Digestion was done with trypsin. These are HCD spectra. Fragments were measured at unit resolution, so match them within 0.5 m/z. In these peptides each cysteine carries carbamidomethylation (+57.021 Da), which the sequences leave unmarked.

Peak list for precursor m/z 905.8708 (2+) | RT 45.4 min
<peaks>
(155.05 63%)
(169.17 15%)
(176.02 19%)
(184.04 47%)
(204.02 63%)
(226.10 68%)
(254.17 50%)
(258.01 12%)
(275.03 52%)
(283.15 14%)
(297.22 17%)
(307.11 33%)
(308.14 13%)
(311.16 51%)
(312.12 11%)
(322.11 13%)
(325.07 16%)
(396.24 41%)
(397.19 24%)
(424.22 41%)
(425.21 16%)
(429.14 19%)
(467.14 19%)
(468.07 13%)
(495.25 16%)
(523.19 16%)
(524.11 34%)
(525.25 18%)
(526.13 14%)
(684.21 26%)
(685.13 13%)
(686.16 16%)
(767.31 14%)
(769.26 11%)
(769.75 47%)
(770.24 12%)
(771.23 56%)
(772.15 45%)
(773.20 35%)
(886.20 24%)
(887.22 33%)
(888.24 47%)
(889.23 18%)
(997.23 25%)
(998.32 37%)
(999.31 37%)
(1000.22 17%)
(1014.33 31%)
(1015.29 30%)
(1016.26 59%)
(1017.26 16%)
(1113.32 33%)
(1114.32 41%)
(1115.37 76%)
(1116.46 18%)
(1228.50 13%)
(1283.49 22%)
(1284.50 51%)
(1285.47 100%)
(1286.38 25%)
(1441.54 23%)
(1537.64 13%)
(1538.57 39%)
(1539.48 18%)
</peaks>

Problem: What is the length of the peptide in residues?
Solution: It has 16 residues.

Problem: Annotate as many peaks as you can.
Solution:
ion	m/z
y2	307.11
y3	467.14
y4	524.11
y5	684.21
y6	771.23
y7	886.20
y8	1014.33
y9	1113.32
y11	1283.49
b1	204.02
b2	275.03
b4	429.14
y8-17	997.23
b2-17	258.01
a1	176.02
y5 M+1	685.13

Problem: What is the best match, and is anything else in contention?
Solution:
1. (carb)-CAPGVGLVQDSCGCCK	highly likely

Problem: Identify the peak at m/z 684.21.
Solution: That peak, m/z 684.21, is y5: the last 5 residues (CGCCK), charge 1+.